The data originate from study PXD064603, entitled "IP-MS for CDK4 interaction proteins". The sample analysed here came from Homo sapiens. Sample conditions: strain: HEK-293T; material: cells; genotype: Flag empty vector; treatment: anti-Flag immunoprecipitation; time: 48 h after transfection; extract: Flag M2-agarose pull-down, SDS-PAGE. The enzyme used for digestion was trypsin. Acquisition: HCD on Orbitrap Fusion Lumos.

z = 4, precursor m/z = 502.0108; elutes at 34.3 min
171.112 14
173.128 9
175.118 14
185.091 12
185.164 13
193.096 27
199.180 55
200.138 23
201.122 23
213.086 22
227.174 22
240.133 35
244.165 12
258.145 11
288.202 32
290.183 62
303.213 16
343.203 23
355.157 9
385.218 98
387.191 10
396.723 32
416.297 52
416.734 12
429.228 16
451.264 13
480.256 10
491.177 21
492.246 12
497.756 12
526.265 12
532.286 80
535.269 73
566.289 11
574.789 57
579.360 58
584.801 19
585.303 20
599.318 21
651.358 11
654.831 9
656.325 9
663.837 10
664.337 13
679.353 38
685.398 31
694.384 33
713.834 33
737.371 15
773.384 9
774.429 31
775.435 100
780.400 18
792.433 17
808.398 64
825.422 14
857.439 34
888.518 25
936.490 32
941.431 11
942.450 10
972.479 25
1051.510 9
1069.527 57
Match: RLDFFEKPDYDYLRK (99%)
Molecular formula: C94H137N23O26 | Explained intensity: 61% | Bond coverage: 11 of 14 | Neutral mass: 2004.014 Da | Residues whose order the peaks leave open: R1-D3, R14-K15
Fragment assignments: b3 (385.218); b4 (532.286); y8(2+) (535.269); b6 (808.398); y4(2+) (290.183); y4 (579.360); b9(2+) (574.789); y8 (1069.527); y3 (416.297); b5 (679.353); internal-EK-H2O (240.133); b11(2+) (713.834); y5 (694.384); b7 (936.490); y7 (972.479); y3-NH3(2+) (200.138); internal-PD (213.086); internal-PDYD (491.177); y9(2+) (599.318); a6 (780.400); y6(2+) (429.228); y2 (303.213); y11(2+) (737.371); y10(2+)+i (664.337); internal-PD-CO (185.091); parent-NH3(4+) (497.756); y8-H2O(2+) (526.265); internal-EK (258.145); a5 (651.358); y10(2+) (663.837); b10(2+) (656.325); y8-H2O (1051.510); y10-H2O(2+) (654.831)